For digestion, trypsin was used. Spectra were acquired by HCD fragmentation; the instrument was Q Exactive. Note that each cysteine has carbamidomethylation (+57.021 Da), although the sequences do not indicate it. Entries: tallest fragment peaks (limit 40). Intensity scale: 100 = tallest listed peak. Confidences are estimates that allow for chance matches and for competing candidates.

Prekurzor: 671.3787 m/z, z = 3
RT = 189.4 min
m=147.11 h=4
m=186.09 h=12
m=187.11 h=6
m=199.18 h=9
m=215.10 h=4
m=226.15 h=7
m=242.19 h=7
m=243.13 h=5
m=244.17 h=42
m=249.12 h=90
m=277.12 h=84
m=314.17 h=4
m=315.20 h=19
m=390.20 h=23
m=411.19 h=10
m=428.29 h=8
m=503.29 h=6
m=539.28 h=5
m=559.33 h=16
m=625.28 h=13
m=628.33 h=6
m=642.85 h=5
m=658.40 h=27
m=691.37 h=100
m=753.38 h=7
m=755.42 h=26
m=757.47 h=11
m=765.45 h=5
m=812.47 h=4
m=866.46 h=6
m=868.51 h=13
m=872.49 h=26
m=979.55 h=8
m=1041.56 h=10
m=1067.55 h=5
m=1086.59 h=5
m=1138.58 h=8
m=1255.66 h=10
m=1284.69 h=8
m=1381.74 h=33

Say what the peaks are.
- 147.11: y1 +K
- 244.17: y2 +P
- 315.20: y3 +A
- 428.29: y4 +I
- 559.33: y5 +M
- 658.40: y6 +V
- 757.47: y7 +V
- 872.49: y8 +D
- 1086.59: y10 +DV
- 1284.69: y12 +PT
- 642.85: y12++
- 1381.74: y13 +P
- 691.37: y13++
- 755.42: y14++ +K
- 868.51: y16++ +LI
- 277.12: b2 +FE
- 390.20: b3 +L
- 503.29: b4 +I
- 1041.56: b9
- 1255.66: b11 +VD
- 628.33: b11++
- 226.15: y2-H2O
- 249.12: a2
- 187.11: internal-DV-CO
- 215.10: internal-DV
- 242.19: internal-IK
- 243.13: internal-EL
- 314.17: internal-VDV
- 411.19: internal-PPTD
- 625.28: internal-PPTDVD

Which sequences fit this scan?
FELIKPPTDVDVVMIAPK [99%]

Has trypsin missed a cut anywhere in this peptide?
Missed cleavages: none.

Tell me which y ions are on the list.
y1, y2, y3, y4, y5, y6, y7, y8, y10, y12, y13, y14 and y16.

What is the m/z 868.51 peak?
It is y16++ at m/z 868.51: the last 16 residues (LIKPPTDVDVVMIAPK), charge 2+.